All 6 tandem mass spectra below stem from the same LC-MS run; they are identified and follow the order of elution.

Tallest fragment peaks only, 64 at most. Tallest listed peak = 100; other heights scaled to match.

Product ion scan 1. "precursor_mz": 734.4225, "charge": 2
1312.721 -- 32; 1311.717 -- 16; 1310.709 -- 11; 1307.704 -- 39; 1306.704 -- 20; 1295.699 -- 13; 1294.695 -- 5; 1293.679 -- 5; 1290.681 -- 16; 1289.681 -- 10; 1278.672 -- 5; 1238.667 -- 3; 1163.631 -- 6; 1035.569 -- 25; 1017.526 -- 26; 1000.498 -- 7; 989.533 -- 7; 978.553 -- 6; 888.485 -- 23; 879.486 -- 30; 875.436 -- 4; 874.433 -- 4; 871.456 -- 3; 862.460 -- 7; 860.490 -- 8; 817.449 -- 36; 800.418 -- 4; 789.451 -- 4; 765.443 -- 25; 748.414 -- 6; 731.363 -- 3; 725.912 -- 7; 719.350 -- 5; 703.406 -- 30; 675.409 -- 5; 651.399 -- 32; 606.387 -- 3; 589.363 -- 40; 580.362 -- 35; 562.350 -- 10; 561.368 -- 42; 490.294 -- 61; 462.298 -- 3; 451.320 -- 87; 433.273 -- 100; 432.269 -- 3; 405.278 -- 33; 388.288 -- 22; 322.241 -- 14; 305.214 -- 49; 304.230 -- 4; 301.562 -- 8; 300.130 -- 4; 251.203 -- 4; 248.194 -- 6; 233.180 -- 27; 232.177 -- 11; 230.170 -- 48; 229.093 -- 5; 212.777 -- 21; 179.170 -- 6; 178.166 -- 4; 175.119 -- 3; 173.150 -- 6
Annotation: 451.320 = y1 +K[TMTpro], 580.362 = y2 +E, 651.399 = y3 +A, 765.443 = y4 +N, 879.486 = y5 +N, 978.553 = y6 +V, 1035.569 = y7 +G, 433.273 = b1 +[TMTpro]-Q, 490.294 = b2 +G, 589.363 = b3 +V, 703.406 = b4 +N, 817.449 = b5 +N, 888.485 = b6 +A, 1017.526 = b7 +E, 562.350 = y2-H2O, 748.414 = y4-NH3, 862.460 = y5-NH3, 800.418 = b5-NH3, 871.456 = b6-NH3, 1000.498 = b7-NH3, 405.278 = a1, 462.298 = a2, 561.368 = a3, 675.409 = a4, 789.451 = a5, 860.490 = a6, 989.533 = a7, 725.912 = parent-NH3++, 229.093 = internal NN, 300.130 = internal NNA, 305.214 = tag ion
Likeliest peptide: [TMTpro]-QGVNNAEK[TMTpro] (secure, 99%)
Mass error: -2.3 ppm

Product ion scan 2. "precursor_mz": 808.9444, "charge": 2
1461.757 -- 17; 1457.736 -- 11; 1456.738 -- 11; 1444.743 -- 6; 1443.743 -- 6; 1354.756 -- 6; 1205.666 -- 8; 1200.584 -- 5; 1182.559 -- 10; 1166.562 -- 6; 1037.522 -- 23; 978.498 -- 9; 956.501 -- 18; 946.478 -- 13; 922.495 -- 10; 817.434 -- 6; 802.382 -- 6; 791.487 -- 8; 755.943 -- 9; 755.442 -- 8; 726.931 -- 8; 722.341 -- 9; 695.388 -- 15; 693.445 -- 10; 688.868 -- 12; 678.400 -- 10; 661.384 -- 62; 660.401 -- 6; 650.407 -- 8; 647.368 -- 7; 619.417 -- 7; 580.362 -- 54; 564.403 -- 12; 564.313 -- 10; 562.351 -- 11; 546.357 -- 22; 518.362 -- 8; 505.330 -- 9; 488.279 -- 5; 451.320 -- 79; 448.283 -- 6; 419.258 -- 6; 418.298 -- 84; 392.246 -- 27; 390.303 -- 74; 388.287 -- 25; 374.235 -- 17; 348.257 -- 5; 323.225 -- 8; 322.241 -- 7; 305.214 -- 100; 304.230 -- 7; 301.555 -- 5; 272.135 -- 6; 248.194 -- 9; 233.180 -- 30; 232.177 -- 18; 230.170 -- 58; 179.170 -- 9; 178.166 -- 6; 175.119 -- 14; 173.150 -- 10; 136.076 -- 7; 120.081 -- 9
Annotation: 451.320 = y1 +K[TMTpro], 580.362 = y2 +E, 695.388 = y3 +D, 956.501 = y5 +FN, 418.298 = b1 +[TMTpro]-I, 546.357 = b2 +Q, 661.384 = b3 +D, 922.495 = b5 +FN, 1037.522 = b6 +D, 1166.562 = b7 +E, 562.351 = y2-H2O, 1182.559 = y7-NH3, 390.303 = a1, 518.362 = a2, 120.081 = Imm-F, 305.214 = tag ion
Likeliest peptide: [TMTpro]-IQDFNDEK[TMTpro] (secure, 99%)
Mass error: +2.5 ppm

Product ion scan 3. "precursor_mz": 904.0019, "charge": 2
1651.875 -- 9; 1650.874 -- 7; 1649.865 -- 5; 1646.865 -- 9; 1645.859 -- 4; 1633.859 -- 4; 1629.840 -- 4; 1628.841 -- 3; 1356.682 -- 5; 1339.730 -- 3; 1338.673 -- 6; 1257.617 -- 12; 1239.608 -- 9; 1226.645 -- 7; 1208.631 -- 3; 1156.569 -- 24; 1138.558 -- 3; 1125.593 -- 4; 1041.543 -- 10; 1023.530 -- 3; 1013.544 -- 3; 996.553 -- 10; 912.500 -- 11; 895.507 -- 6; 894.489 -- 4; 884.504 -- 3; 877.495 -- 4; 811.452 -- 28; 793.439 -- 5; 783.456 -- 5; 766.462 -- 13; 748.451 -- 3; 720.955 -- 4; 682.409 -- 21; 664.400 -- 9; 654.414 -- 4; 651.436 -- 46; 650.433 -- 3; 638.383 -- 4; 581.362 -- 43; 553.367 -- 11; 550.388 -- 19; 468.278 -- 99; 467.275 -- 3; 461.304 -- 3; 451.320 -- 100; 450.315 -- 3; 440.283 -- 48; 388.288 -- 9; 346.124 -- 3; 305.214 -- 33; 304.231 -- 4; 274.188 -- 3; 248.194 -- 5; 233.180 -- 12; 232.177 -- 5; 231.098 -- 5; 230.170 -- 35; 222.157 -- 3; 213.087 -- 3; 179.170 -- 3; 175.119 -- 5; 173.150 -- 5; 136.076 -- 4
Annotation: 451.320 = y1 +K[TMTpro], 550.388 = y2 +V, 651.436 = y3 +T, 766.462 = y4 +D, 895.507 = y5 +E, 996.553 = y6 +T, 1125.593 = y7 +E, 1226.645 = y8 +T, 1339.730 = y9 +L, 468.278 = b1 +[TMTpro]-Y, 581.362 = b2 +L, 682.409 = b3 +T, 811.452 = b4 +E, 912.500 = b5 +T, 1041.543 = b6 +E, 1156.569 = b7 +D, 1257.617 = b8 +T, 1356.682 = b9 +V, 748.451 = y4-H2O, 877.495 = y5-H2O, 1208.631 = y8-H2O, 664.400 = b3-H2O, 793.439 = b4-H2O, 894.489 = b5-H2O, 1023.530 = b6-H2O, 1138.558 = b7-H2O, 1239.608 = b8-H2O, 1338.673 = b9-H2O, 440.283 = a1, 553.367 = a2, 654.414 = a3, 783.456 = a4, 884.504 = a5, 1013.544 = a6, 213.087 = internal TE-H2O, 231.098 = internal TE, 346.124 = internal TED, 136.076 = Imm-Y, 305.214 = tag ion
Likeliest peptide: [TMTpro]-YLTETEDTVK[TMTpro] (secure, 99%)
Mass error: -0.9 ppm

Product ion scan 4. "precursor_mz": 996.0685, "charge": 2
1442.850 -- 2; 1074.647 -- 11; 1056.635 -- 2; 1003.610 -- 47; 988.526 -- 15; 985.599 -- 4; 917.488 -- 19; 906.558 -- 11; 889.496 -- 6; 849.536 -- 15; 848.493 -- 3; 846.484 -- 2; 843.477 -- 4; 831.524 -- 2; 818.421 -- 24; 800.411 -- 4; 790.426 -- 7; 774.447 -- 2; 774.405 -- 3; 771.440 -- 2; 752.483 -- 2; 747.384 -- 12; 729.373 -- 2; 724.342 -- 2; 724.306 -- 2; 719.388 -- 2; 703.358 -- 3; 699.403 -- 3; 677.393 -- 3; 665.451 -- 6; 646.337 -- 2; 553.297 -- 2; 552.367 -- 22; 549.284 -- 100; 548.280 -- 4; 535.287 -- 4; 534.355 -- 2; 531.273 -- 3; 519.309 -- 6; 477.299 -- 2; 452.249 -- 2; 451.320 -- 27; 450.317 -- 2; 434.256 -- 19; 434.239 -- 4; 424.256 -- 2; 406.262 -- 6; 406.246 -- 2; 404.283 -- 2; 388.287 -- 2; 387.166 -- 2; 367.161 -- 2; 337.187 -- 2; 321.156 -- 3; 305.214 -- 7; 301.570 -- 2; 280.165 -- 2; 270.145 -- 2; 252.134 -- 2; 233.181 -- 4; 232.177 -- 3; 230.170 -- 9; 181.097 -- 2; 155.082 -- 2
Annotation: 451.320 = y1 +K[TMTpro], 552.367 = y2 +T, 665.451 = y3 +L, 752.483 = y4 +S, 849.536 = y5 +P, 906.558 = y6 +G, 1003.610 = y7 +P, 1074.647 = y8 +A, 1442.850 = y12, 434.256 = b1 +[TMTpro]-E, 549.284 = b2 +D, 646.337 = b3 +P, 747.384 = b4 +T, 818.421 = b5 +A, 917.488 = b6 +V, 988.526 = b7 +A, 534.355 = y2-H2O, 831.524 = y5-H2O, 985.599 = y7-H2O, 1056.635 = y8-H2O, 531.273 = b2-H2O, 729.373 = b4-H2O, 800.411 = b5-H2O, 406.262 = a1, 719.388 = a4, 790.426 = a5, 889.496 = a6, 155.082 = internal PG, 252.134 = internal PGP, 270.145 = internal PTA, 452.249 = internal PGPSL, 553.297 = internal PGPSLT, 305.214 = tag ion
Likeliest peptide: [TMTpro]-EDPTAVAPGPSLTK[TMTpro] (secure, 99%)
Mass error: -0.4 ppm

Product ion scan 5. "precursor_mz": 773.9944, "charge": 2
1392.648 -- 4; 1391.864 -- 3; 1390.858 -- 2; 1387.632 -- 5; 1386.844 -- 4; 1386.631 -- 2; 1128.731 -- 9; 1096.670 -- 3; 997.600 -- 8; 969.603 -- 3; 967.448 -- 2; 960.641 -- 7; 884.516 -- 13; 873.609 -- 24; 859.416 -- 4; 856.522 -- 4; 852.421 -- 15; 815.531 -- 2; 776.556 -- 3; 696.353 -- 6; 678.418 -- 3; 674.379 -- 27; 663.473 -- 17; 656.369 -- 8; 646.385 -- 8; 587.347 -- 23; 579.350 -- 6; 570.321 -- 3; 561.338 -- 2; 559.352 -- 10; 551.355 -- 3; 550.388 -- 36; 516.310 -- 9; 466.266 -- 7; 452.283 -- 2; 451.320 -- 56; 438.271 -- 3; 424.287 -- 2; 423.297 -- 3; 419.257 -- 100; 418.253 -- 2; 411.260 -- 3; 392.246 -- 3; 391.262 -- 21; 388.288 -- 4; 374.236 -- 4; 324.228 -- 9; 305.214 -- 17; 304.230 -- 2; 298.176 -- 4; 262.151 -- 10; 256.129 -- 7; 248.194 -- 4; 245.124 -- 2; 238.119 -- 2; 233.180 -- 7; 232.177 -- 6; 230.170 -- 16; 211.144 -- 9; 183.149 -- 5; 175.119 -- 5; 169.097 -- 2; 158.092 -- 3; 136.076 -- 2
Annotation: 451.320 = y1 +K[TMTpro], 550.388 = y2 +V, 663.473 = y3 +I, 776.556 = y4 +L, 873.609 = y5 +P, 960.641 = y6 +S, 1128.731 = y8 +PA, 419.257 = b1 +[TMTpro]-N, 516.310 = b2 +P, 587.347 = b3 +A, 674.379 = b4 +S, 884.516 = b6 +PL, 997.600 = b7 +I, 1096.670 = b8 +V, 570.321 = b3-NH3, 656.369 = b4-H2O, 391.262 = a1, 559.352 = a3, 646.385 = a4, 856.522 = a6, 969.603 = a7, 169.097 = internal PA, 183.149 = internal PL-CO, 211.144 = internal PL, 238.119 = internal PAS-H2O, 256.129 = internal PAS, 298.176 = internal SPL, 324.228 = internal PLI, 411.260 = internal SPLI, 423.297 = internal PLIV, 466.266 = internal PASPL, 579.350 = internal PASPLI, 305.214 = tag ion
Likeliest peptide: [TMTpro]-NPASPLIVK[TMTpro] (secure, 99%)
Mass error: +0.2 ppm
Likely also present: [TMTpro]-FEDYLNAESR, 2+, precursor 774.39. Ions: 175.119 = y1, 262.151 = y2, 696.353 = b3, 852.421 = y7, 859.416 = b4, 967.448 = y8

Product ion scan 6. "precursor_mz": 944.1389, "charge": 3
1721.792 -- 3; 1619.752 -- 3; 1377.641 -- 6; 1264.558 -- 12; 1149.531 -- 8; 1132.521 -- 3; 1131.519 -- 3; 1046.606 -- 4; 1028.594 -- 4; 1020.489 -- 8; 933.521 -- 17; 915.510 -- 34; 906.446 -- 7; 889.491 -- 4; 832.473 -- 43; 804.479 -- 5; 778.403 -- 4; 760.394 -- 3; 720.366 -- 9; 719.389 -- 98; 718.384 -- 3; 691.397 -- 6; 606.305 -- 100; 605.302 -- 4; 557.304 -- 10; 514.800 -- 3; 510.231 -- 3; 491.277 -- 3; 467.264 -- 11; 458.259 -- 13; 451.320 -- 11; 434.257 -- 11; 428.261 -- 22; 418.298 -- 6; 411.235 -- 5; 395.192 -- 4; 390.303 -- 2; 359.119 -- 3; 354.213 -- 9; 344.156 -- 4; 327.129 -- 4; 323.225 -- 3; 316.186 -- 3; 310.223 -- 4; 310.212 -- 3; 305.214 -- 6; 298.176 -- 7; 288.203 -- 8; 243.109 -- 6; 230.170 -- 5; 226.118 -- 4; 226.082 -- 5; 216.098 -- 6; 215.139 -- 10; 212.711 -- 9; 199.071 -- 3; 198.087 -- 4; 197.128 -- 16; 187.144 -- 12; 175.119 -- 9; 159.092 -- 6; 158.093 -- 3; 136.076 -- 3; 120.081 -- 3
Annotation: 175.119 = y1 +R, 288.203 = y2 +L, 434.257 = b1 +[TMTpro]-E, 491.277 = b2 +G, 606.305 = b3 +D, 719.389 = b4 +I, 832.473 = b5 +I, 933.521 = b6 +T, 1046.606 = b7 +L, 158.093 = y1-NH3, 428.261 = y4-CH4SO, 557.304 = y5-CH4SO, 720.366 = y6-CH4SO, 906.446 = y7-CH4SO, 1020.489 = y8-CH4SO, 1149.531 = y9-CH4SO, 1264.558 = y10-CH4SO, 1377.641 = y11-CH4SO, 1619.752 = y13-CH4SO, 915.510 = b6-H2O, 1028.594 = b7-H2O, 691.397 = a4, 804.479 = a5, 187.144 = internal IT-CO, 197.128 = internal IT-H2O, 198.087 = internal TN-H2O, 215.139 = internal IT, 216.098 = internal TN, 243.109 = internal NQ, 298.176 = internal TLT-H2O, 316.186 = internal TLT, 344.156 = internal TNQ, 359.119 = internal DEN, 136.076 = Imm-Y, 159.092 = Imm-W, 305.214 = tag ion
Likeliest peptide: [TMTpro]-EGDIITLTNQIDENWYEGM[Oxidation]LR (probable, 85%) or anything else (outside chance, 15%)
Mass error: +4.7 ppm

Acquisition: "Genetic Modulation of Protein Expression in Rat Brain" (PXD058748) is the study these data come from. Taxonomy: Rattus norvegicus. The sample: material: whole brain. The sample was digested using trypsin. Mass spectrometer: Orbitrap Fusion. Fragmentation method: HCD.